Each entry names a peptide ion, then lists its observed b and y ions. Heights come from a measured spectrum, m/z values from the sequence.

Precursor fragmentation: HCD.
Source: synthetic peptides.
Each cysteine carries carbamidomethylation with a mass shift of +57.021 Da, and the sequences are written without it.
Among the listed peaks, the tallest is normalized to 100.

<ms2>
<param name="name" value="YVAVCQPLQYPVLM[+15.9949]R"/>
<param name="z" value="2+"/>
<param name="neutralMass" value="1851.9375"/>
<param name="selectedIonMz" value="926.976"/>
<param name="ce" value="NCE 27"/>
<mass>263.139 322.154 334.176 433.245 593.275 631.360 710.857 721.334 760.392 794.423 922.482 1132.618 1260.677 1420.708 1519.776 1590.813</mass>
<I>18 8 43 11 8 32 6 12 7 25 12 100 20 37 10 7</I>
<assignment>"b2" "y2" "b3" "b4" "b5" "y5" "y11(2+)" "b6" "y12(2+)" "y6" "y7" "y9" "y10" "y11" "y12" "y13"</assignment>
</ms2>

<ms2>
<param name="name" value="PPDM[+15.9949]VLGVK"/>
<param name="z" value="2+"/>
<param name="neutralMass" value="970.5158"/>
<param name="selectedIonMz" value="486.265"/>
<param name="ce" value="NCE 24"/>
<mass>147.113 195.113 246.181 303.203 310.140 416.287 437.739 457.175 515.355 556.244 669.328 726.349 777.417 825.417 874.470</mass>
<I>36 1 5 8 4 4 100 3 1 5 11 25 11 42 65</I>
<assignment>"y1" "b2" "y2" "y3" "b3" "y4" "y8(2+)" "b4" "y5" "b5" "b6" "b7" "y7" "b8" "y8"</assignment>
</ms2>

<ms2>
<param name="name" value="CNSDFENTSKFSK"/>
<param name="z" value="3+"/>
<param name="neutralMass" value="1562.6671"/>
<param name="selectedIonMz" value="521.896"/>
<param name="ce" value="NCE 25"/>
<mass>147.113 234.145 275.081 349.198 362.113 381.213 406.219 470.740 477.140 509.308 544.275 596.340 601.788 624.208 645.304 697.388 702.326 753.251 811.431 940.473</mass>
<I>14 8 20 4 4 8 16 11 10 3 39 14 20 7 100 11 23 8 14 2</I>
<assignment>"y1" "y2" "b2" "y6(2+)" "b3" "y3" "y7(2+)" "y8(2+)" "b4" "y4" "y9(2+)" "y5" "y10(2+)" "b5" "y11(2+)" "y6" "y12(2+)" "b6" "y7" "y8"</assignment>
</ms2>

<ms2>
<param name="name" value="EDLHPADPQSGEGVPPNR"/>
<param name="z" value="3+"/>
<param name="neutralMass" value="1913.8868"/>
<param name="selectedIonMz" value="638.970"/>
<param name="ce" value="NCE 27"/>
<mass>175.119 242.137 245.077 386.215 483.267 495.220 502.228 545.744 569.286 574.254 582.336 592.273 639.357 663.310 667.286 716.821 768.400 778.337 825.421 875.389 912.453 1003.448 1090.480 1147.501 1276.544 1333.566 1432.634</mass>
<I>1 26 1 6 100 4 4 6 5 4 4 1 31 1 18 6 6 22 11 3 13 13 5 1 2 9 6</I>
<assignment>"y1" "y4(2+)" "b2" "y3" "y4" "b4" "b9(2+)" "b10(2+)" "y11(2+)" "b11(2+)" "y5" "b5" "y6" "b6" "b13(2+)" "b14(2+)" "y7" "b7" "y8" "b8" "y9" "b9" "b10" "b11" "b12" "b13" "b14"</assignment>
</ms2>

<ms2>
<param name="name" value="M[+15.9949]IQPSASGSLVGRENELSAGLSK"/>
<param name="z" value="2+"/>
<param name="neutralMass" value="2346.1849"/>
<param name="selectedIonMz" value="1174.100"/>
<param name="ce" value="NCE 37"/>
<mass>147.113 234.145 261.127 347.229 389.185 404.250 475.287 562.320 675.404 980.011 1047.532 1144.567 1260.654 1472.807 1616.860 1703.892 1959.014</mass>
<I>23 79 78 17 100 63 28 42 15 31 11 11 30 17 14 12 62</I>
<assignment>"y1" "y2" "b2" "y3" "b3" "y4" "y5" "y6" "y7" "y20(2+)" "y10" "b12" "y12" "y14" "y16" "y17" "y20"</assignment>
</ms2>

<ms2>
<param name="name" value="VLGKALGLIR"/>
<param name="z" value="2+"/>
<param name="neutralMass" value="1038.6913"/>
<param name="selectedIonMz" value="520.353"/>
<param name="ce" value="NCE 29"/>
<mass>175.119 213.160 270.181 288.203 385.766 398.276 401.287 414.277 458.309 469.313 470.819 571.393 582.397 642.430 752.503 770.525 827.546 865.587 940.630</mass>
<I>10 23 4 17 14 5 3 67 27 11 71 35 6 74 1 10 100 2 8</I>
<assignment>"y1" "b2" "b3" "y2" "y7(2+)" "b4" "y3" "y8(2+)" "y4" "b5" "y9(2+)" "y5" "b6" "y6" "b8" "y7" "y8" "b9" "y9"</assignment>
</ms2>

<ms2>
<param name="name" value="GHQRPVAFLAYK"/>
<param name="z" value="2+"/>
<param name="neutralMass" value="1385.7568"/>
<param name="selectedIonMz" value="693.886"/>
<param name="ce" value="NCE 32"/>
<mass>147.113 195.088 310.176 323.146 373.706 381.213 447.241 479.247 494.297 503.783 539.301 620.833 641.366 712.403 746.406 893.474 908.524 1006.558 1064.625 1077.595 1192.684 1240.659</mass>
<I>70 23 84 6 19 44 81 15 14 90 68 8 9 4 20 56 8 43 3 100 5 21</I>
<assignment>"y1" "b2" "y2" "b3" "b7(2+)" "y3" "b8(2+)" "b4" "y4" "b9(2+)" "b10(2+)" "b11(2+)" "y5" "y6" "b7" "b8" "y8" "b9" "y9" "b10" "y10" "b11"</assignment>
</ms2>

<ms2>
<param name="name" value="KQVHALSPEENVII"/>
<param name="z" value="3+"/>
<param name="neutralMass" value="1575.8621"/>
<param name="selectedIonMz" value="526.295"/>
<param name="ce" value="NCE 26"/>
<mass>132.102 245.186 257.161 282.666 339.208 344.254 356.229 382.724 431.251 493.288 495.772 560.293 564.325 611.327 617.315 666.849 677.409 723.391 764.441 990.537 1119.579 1233.622</mass>
<I>16 19 1 1 1 1 1 1 1 1 8 14 1 1 100 85 3 10 3 1 1 1</I>
<assignment>"y1" "y2" "b2" "b5(2+)" "b6(2+)" "y3" "b3" "b7(2+)" "b8(2+)" "b4" "b9(2+)" "b10(2+)" "b5" "y11(2+)" "b11(2+)" "b12(2+)" "b6" "b13(2+)" "b7" "b9" "b10" "b11"</assignment>
</ms2>

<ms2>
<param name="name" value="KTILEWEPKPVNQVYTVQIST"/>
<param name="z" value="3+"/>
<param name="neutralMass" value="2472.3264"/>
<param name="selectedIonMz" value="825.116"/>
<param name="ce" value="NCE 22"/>
<mass>120.066 207.098 320.182 448.240 771.440 782.430 831.964 900.483 913.496 964.020 1013.554 1077.583 1125.630 1134.125</mass>
<I>10 27 7 5 6 6 17 9 16 20 30 100 5 40</I>
<assignment>"y1" "y2" "y3" "y4" "b6" "b13(2+)" "b14(2+)" "b7" "b15(2+)" "b16(2+)" "b17(2+)" "b18(2+)" "b9" "b19(2+)"</assignment>
</ms2>

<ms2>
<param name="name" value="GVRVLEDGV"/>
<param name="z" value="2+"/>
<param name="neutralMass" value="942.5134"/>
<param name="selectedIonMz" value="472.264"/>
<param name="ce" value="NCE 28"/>
<mass>118.086 157.097 175.108 263.179 290.135 313.198 327.700 385.214 412.267 413.725 419.177 525.351 532.261 631.330 654.393 769.420 787.431 826.442</mass>
<I>40 9 48 1 12 18 2 5 14 4 4 61 1 1 72 87 9 100</I>
<assignment>"y1" "b2" "y2" "b5(2+)" "y3" "b3" "b6(2+)" "b7(2+)" "b4" "b8(2+)" "y4" "b5" "y5" "y6" "b6" "b7" "y7" "b8"</assignment>
</ms2>

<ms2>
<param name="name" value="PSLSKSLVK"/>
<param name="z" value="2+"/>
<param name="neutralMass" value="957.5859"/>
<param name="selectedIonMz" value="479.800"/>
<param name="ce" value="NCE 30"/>
<mass>147.113 185.092 246.181 298.176 331.216 357.213 359.265 385.208 387.758 406.747 431.274 446.297 513.303 574.392 600.335 661.424 713.419 774.508 812.488 861.540</mass>
<I>40 49 13 8 1 5 3 8 8 3 32 15 8 12 4 51 12 57 24 100</I>
<assignment>"y1" "b2" "y2" "b3" "y6(2+)" "b7(2+)" "y3" "b4" "y7(2+)" "b8(2+)" "y8(2+)" "y4" "b5" "y5" "b6" "y6" "b7" "y7" "b8" "y8"</assignment>
</ms2>

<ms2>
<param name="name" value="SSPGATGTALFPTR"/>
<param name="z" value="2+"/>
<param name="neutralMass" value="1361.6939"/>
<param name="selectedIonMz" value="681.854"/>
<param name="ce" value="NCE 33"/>
<mass>175.071 175.119 272.124 329.146 373.219 520.288 594.822 633.372 704.409 805.457 862.478 963.526 1034.563 1091.584 1188.637</mass>
<I>9 32 9 10 37 31 100 15 25 23 58 54 17 44 14</I>
<assignment>"b2" "y1" "b3" "b4" "y3" "y4" "y12(2+)" "y5" "y6" "y7" "y8" "y9" "y10" "y11" "y12"</assignment>
</ms2>

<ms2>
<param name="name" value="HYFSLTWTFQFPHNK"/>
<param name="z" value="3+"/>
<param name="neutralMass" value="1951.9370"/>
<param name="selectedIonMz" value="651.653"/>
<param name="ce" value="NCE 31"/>
<mass>147.113 248.137 261.156 301.130 375.184 398.215 448.198 459.235 495.267 518.748 535.230 642.336 648.314 749.362 753.380 770.394 908.446 917.463 935.441 1018.510 1036.489 1204.590</mass>
<I>17 3 34 43 6 35 14 14 100 3 17 47 25 40 30 24 7 57 13 56 12 10</I>
<assignment>"y1" "y4(2+)" "y2" "b2" "b6(2+)" "y3" "b3" "y7(2+)" "y4" "b8(2+)" "b4" "y5" "b5" "b6" "y12(2+)" "y6" "y14(2+)" "y7" "b7" "y8" "b8" "y9"</assignment>
</ms2>